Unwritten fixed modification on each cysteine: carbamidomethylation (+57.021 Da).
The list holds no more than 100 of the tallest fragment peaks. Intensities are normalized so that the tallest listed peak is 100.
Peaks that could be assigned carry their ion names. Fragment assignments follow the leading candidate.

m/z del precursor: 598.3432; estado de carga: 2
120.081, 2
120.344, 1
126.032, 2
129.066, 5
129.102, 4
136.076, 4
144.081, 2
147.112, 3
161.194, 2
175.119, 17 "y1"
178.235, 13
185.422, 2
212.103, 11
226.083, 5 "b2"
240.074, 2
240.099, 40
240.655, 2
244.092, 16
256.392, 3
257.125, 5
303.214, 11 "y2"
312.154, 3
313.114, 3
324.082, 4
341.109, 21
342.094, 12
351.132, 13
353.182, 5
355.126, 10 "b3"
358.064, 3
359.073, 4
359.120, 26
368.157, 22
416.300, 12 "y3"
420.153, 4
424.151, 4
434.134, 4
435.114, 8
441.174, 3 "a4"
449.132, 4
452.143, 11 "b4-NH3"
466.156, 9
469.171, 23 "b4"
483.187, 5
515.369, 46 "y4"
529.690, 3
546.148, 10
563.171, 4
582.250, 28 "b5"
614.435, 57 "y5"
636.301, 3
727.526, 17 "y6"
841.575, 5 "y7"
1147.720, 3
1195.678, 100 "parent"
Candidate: [Gln->pyro-Glu]-QNENLVVIKR
Chance of being right: 99%
Modified residues: cyclisation to pyroglutamate on the N-terminus
Calculated monoisotopic mass: 1194.6721 Da
Share of listed intensity explained: 54%
Bonds covered: 8 of 9
Protein: LOW QUALITY PROTEIN: importin-5-like (LOC113492859, A0A7E5VDK5)
Taxon: Trichoplusia ni
Precursor neutral mass: 1194.672 Da

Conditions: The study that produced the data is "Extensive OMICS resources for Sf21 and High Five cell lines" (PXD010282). The study's record names Spodoptera frugiperda and Trichoplusia ni. The sample: strain: High Five; material: cells; extract: tryptic peptides, high pH reversed-phase prefractionated; method: MaxQuant Andromeda peak list, HCD FTMS. Proteins were cut into peptides with trypsin. Fragments with a clear isotope pattern were recalculated as singly charged ions.